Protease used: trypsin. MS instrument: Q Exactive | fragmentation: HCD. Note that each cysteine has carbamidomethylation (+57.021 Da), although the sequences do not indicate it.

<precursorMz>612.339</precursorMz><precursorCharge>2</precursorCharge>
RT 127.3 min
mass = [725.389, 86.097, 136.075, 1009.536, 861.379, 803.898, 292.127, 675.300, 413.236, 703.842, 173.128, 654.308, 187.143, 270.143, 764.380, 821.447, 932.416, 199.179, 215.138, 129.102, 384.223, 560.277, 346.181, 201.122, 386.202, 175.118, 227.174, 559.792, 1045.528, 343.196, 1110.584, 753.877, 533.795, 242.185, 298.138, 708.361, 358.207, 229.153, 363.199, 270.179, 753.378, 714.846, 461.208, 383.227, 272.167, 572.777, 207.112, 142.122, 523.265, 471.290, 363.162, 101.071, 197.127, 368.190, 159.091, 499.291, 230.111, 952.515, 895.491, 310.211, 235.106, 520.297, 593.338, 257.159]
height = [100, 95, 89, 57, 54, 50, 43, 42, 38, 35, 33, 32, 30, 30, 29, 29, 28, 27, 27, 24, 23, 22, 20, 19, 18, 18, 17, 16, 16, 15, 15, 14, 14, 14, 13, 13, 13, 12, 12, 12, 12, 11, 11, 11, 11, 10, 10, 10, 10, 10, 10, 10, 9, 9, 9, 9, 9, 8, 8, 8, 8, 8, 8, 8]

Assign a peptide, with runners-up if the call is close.
ITGGGLPENLPR
Confidence: very high, 99%

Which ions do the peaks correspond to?
  86.097 L/I immonium
  175.118 y1
  187.143 a2
  197.127 b2-H2O
  215.138 b2
  272.167 y2
  358.207 a5
  363.199 y6++
  368.190 b5-H2O
  386.202 b5
  471.290 a6
  499.291 b6
  708.361 y6-NH3
  725.389 b8
  821.447 y7-NH3
  895.491 y8
  952.515 b10
  1009.536 y10
  1110.584 y11

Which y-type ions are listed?
y1, y2, y6, y8, y10 and y11.

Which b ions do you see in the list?
b2, b5, b6, b8 and b10.

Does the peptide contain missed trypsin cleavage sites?
No, none.

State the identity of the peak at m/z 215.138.
m/z 215.138 is b2: the first 2 residues (IT), charge 1+.